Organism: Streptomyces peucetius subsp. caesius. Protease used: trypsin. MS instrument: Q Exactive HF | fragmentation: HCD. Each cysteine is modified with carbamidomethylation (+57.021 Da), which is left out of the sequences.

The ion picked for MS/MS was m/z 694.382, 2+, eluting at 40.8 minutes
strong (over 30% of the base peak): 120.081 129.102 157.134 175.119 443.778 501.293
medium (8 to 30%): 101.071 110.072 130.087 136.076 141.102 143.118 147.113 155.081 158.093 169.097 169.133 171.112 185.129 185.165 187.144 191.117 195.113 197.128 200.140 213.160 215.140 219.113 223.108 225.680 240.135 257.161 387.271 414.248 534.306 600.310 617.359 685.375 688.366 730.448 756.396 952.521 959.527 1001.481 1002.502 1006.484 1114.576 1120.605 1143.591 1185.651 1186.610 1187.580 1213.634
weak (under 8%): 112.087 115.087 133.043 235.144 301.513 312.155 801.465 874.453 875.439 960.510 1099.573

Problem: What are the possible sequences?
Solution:
1) ALSDDRITELVR (near certain, 99%)

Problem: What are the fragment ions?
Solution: 112.087 imm. R-NH3 | 157.134 a2 | 158.093 y1-NH3 | 175.119 y1 | 185.129 b2 | 185.165 internal-LV-CO | 187.144 internal-IT-CO | 197.128 internal-IT-H2O | 213.160 internal-LV | 215.140 internal-IT | 257.161 y2-NH3 | 387.271 y3 | 443.778 y7²⁺ | 501.293 y8²⁺ | 617.359 y5 | 685.375 p-H2O²⁺ | 730.448 y6 | 1001.481 b9 | 1099.573 y9-NH3 | 1114.576 b10 | 1185.651 a11 | 1186.610 y10-NH3 | 1213.634 b11

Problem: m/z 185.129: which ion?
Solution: What appears at m/z 185.129 is b2, namely the first 2 residues (AL), charge 1+.

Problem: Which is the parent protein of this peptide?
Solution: DUF2252 domain-containing protein (OGH68_09000, A0ABY6I3P8), residues 132 to 143.